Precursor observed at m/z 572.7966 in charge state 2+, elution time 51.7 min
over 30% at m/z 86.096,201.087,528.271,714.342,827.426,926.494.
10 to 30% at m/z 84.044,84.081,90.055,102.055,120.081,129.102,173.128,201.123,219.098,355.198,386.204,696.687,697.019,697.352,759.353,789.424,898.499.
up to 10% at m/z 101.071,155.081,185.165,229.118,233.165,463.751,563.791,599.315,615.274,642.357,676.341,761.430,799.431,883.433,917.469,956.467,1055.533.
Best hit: VLDRDDLVEA
Assignment confidence: 0.99
Chemical formula: C48H81N13O19
Precursor mass error: +1.3 ppm
Cleavages seen: 5 of 9
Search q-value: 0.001
Protein: 7SK snRNA methylphosphate capping enzyme (MEPCE, Q7L2J0)
Species: Homo sapiens
Interpreted peaks: 926.494 (b8), 714.342 (b6), 827.426 (b7), 201.087 (y2-H2O), 86.096 (immonium L/I), 528.271 (b9++), 219.098 (y2), 898.499 (a8), 84.044 (immonium E-H2O), 102.055 (immonium E), 90.055 (y1), 201.123 (internal LD-CO), 463.751 (b8++), 563.791 (precursor-H2O++), 599.315 (b5), 1055.533 (b9), 229.118 (internal LD), 185.165 (a2), 799.431 (a7)

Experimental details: The sample is from Homo sapiens. These peptides were analyzed without prior protease digestion. Instrument: Orbitrap Fusion, HCD.